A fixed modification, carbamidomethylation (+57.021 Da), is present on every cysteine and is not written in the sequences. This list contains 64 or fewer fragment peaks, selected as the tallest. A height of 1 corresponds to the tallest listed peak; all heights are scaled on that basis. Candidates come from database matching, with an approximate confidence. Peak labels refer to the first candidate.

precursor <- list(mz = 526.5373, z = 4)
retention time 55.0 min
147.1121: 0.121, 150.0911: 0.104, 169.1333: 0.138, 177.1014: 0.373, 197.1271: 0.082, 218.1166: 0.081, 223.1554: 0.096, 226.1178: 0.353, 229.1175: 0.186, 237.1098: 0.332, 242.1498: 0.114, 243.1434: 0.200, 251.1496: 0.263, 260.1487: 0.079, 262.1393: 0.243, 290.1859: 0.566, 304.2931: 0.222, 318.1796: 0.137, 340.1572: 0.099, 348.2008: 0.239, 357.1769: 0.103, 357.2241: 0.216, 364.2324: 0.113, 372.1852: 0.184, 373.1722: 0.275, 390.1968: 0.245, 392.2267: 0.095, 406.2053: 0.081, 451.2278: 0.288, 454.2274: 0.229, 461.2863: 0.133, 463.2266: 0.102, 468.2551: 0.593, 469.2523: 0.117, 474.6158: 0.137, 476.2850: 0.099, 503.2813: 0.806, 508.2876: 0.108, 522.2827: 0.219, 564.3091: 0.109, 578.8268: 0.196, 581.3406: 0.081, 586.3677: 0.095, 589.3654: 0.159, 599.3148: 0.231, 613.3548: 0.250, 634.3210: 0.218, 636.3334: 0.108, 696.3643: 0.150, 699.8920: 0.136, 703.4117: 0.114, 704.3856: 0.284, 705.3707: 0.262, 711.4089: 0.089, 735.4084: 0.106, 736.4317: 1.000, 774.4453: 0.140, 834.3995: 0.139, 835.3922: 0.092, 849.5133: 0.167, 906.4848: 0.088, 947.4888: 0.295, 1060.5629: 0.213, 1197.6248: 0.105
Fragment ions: y(1) 147.11; internal LH-CO 223.16; b(2)-NH3 226.12; internal LD 229.12; internal QL 242.15; b(2) 243.14; internal LH 251.15; y(2) 262.14; internal PLH 348.20; internal QLD 357.18; internal LHL 364.23; y(3)-H2O 372.19; y(3)-NH3 373.17; y(3) 390.20; b(4)-NH3 451.23; internal PQLD 454.23; internal PLHL 461.29; internal DPLH 463.23; b(4) 468.26; y(4) 503.28; b(9)++ 522.28; b(5)-NH3 564.31; b(10)++ 578.83; b(5) 581.34; y(10)++ 599.31; y(5) 634.32; b(6) 696.36; b(12)++ 699.89; internal PLHLLE 703.41; y(12)++ 704.39; b(13)++ 735.41; y(7) 834.40; y(8) 947.49; y(9) 1060.56; y(10) 1197.62
Assignment: KNPQLDPLHLLEAMLQDK
Match probability: 99%
Modifications: none
Calculated mass: 2102.1194 Da
Backbone bonds with an ion: 14 of 17
Precursor neutral mass: 2102.120 Da

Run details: Source species: Toxoplasma gondii GT1. Conditions of this sample: material: tachyzoites. The protease used was trypsin. Spectra were acquired on Q Exactive.